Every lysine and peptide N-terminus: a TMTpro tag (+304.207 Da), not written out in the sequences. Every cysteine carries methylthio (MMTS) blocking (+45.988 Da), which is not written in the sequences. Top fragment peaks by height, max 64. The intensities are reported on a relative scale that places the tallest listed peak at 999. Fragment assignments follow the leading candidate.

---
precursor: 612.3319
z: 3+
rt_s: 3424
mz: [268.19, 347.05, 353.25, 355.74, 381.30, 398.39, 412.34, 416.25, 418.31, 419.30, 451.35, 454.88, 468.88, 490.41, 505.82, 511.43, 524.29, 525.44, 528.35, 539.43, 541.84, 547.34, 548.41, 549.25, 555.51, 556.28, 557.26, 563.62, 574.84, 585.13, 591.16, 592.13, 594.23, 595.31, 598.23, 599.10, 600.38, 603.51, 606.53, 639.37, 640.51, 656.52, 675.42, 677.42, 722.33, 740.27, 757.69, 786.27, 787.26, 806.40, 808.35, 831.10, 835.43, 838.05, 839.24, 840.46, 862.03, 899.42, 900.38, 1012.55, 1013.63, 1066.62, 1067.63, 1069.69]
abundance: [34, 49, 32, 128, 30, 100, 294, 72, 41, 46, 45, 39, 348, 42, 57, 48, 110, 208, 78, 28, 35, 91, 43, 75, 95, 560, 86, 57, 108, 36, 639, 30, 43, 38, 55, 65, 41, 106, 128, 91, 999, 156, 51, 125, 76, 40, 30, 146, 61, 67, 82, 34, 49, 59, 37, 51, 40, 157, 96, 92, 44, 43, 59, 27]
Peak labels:
m/z 524.29: y_4
m/z 639.37: y_5
m/z 786.27: y_6
m/z 899.42: y_7
m/z 1012.55: y_8
m/z 640.51: y_11^2+
m/z 419.30: b_1
m/z 556.28: b_2
m/z 355.74: b_4^2+
m/z 412.34: b_5^2+
m/z 468.88: b_6^2+
m/z 525.44: b_7^2+
m/z 656.52: b_9^2+
m/z 831.10: b_12^2+
m/z 806.40: b_5-NH3
m/z 528.35: a_2
m/z 606.53: p-H2O^3+
m/z 557.26: b_2 M+1
m/z 787.26: y_6 M+1
m/z 900.38: y_7 M+1
m/z 1013.63: y_8 M+1
What it could be:
1. NHPGLLLM[Oxidation]DTTFR | high
Modifications: oxidation on M8
Elemental formula: C75[13C]7H132N20[15N]2O23S
Precursor mass error: +0.4 ppm
Share of listed intensity explained: 57%
Backbone bonds with an ion: 9 of 12
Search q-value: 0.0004
From protein: Pyruvate carboxylase, mitochondrial (PC, P11498)
Residues: 559-571
Measured neutral mass: 1833.974 Da
Residues whose order the peaks leave open: P3-G4, T10-F12

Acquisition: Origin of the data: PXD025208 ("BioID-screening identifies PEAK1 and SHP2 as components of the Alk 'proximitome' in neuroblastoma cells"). This one is from Homo sapiens. Experimental condition: strain: neuroblastoma cell line expressing inducible ALK-BirA*; material: cells; extract: streptavidin pull-down of biotinylated proteins. Digested with trypsin. MS2 spectra: CID, acquired on Orbitrap Fusion Lumos. MS2 resolution: low (0.5 m/z tolerance).